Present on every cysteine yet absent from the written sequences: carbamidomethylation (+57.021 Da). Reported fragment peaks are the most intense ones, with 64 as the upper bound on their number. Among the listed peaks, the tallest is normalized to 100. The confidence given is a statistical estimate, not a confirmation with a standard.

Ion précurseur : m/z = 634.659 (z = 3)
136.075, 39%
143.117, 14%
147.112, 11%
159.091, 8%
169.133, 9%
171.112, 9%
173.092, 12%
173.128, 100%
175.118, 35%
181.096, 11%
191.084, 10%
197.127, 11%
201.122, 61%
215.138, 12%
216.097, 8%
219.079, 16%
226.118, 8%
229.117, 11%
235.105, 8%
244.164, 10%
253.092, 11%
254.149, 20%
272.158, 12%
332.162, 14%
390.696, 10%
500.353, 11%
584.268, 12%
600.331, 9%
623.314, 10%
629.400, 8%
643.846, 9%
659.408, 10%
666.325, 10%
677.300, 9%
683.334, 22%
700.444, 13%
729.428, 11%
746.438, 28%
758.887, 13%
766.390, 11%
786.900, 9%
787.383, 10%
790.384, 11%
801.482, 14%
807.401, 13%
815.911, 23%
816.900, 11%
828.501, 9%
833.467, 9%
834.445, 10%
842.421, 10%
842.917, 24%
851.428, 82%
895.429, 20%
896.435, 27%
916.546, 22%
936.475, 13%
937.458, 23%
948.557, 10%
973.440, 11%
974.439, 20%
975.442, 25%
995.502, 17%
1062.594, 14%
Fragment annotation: y1 +R (175.118), y4 +VLL (500.353), y5 +E (629.400), y6 +A (700.444), y7 +T (801.482), y8 +F (948.557), y9 +N (1062.594), y10(2+) +H (600.331), y11(2+) +S (643.846), y13(2+) +TE (758.887), y14(2+) +N (815.911), y15(2+) +A (851.428), b2 +SL (201.122), b3 +A (272.158), y14-NH3(2+) (807.401), y15-H2O(2+) (842.421), y15-NH3(2+) (842.917), b3-H2O (254.149), a2 (173.128), a3 (244.164), TA internal (173.092), NT internal (216.097), EV internal (229.117)
Peptide candidates:
#1 SLANTESHNFTAEVLLR (99%)
Mods: none; Theoretical neutral mass: 1900.9643 Da; Intensity explained: 48%; Bonds covered: 12 of 16; Order not shown by the fragments: S1-L2, T5-E6, V14-L16

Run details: Digestion enzyme: trypsin. Fragmentation was carried out by HCD, with Q Exactive as the instrument.